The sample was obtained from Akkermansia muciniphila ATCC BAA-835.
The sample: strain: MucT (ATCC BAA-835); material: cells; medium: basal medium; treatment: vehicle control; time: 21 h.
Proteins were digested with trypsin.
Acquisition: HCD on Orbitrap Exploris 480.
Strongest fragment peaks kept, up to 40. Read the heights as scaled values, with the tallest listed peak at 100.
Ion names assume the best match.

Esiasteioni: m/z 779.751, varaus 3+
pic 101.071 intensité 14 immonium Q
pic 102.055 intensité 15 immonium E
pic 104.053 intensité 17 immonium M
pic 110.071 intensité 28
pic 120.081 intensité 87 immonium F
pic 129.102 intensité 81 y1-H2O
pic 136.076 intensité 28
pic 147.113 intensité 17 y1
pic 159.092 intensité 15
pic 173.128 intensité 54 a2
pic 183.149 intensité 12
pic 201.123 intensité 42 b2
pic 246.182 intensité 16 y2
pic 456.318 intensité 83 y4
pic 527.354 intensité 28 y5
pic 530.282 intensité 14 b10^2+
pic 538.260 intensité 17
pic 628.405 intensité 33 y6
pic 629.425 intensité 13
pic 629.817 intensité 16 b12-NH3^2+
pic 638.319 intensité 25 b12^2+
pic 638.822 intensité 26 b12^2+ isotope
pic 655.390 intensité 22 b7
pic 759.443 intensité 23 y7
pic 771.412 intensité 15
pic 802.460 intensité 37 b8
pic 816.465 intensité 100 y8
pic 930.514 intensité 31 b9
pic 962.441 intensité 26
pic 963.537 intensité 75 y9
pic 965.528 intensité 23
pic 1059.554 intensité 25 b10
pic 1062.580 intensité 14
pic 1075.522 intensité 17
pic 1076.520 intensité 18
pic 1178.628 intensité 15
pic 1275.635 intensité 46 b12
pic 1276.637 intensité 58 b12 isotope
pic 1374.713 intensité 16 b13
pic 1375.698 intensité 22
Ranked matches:
#1 SLIGRGAFQETDVFGMTAPIVK: 0.99
Mods: none
Formula: C105H169N27O31S
Calculated mass: 2336.2199 Da
Measured neutral mass: 2336.231 Da
Stretches of unproven order: S1-L2, I3-A7, T11-D12, P19-I20